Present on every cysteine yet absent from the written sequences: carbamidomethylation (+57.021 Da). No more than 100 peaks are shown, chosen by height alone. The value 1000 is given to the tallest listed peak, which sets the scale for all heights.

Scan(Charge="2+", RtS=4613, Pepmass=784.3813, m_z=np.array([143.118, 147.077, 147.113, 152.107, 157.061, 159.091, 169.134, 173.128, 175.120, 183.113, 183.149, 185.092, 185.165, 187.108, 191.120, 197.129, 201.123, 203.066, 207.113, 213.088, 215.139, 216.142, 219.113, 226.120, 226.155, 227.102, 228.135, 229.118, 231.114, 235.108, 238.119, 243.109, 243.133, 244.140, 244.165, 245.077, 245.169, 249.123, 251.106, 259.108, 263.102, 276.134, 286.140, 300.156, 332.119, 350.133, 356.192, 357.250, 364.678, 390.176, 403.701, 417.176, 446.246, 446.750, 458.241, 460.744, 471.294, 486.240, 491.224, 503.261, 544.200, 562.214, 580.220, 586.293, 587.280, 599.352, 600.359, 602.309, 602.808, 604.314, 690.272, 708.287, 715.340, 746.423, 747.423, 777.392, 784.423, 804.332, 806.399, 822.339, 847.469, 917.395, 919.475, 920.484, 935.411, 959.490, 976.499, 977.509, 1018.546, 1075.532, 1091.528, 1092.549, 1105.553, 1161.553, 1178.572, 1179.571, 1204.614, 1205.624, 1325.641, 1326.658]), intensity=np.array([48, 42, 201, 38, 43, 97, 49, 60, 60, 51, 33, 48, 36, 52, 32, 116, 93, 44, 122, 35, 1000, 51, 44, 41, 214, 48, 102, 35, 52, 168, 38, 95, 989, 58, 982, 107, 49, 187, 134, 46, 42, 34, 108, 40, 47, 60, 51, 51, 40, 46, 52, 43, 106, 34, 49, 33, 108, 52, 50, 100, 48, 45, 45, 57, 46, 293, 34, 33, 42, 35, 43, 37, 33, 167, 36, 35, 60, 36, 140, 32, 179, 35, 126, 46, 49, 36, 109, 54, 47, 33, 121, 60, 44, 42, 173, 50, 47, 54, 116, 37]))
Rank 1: LEFSDETFGANIPK
Match probability: 90%
PTMs: none
Chemical formula: C71H106N16O24
Monoisotopic mass: 1566.7566 Da
Precursor error: -5.4 ppm
Cleavages seen: 11 of 13
Protein: Elongation factor G, mitochondrial-like protein (K9KE90)
Location: 152-165
Neutral mass: 1566.748 Da
Ion assignments: 147.113 -> y1+ | 244.165 -> y2+ | 357.250 -> y3+ | 471.294 -> y4+ | 599.352 -> y6+ | 746.423 -> y7+ | 847.469 -> y8+ | 976.499 -> y9+ | 1091.528 -> y10+ | 1178.572 -> y11+ | 1325.641 -> y12+ | 243.133 -> b2+ | 226.155 -> y2-H2O+ | 959.490 -> y9-NH3+ | 1161.553 -> y11-NH3+ | 804.332 -> b7-H2O+ | 215.139 -> a2+ | 203.066 -> int. SD | 207.113 -> int. FS-CO | 228.135 -> int. NI | 231.114 -> int. TF-H2O | 235.108 -> int. FS | 243.109 -> int. GAN | 245.077 -> int. DE | 249.123 -> int. TF | 276.134 -> int. FGA | 350.133 -> int. FSD | 356.192 -> int. GANI | 390.176 -> int. FGAN | 216.142 -> a2+ isotope | 245.169 -> y2+ isotope | 600.359 -> y6+ isotope | 747.423 -> y7+ isotope | 977.509 -> y9+ isotope | 1179.571 -> y11+ isotope

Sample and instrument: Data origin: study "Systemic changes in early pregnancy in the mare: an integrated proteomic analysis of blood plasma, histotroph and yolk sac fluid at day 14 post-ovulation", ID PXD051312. Species sampled: Equus caballus. The digestion used trypsin. The method of fragmentation was HCD.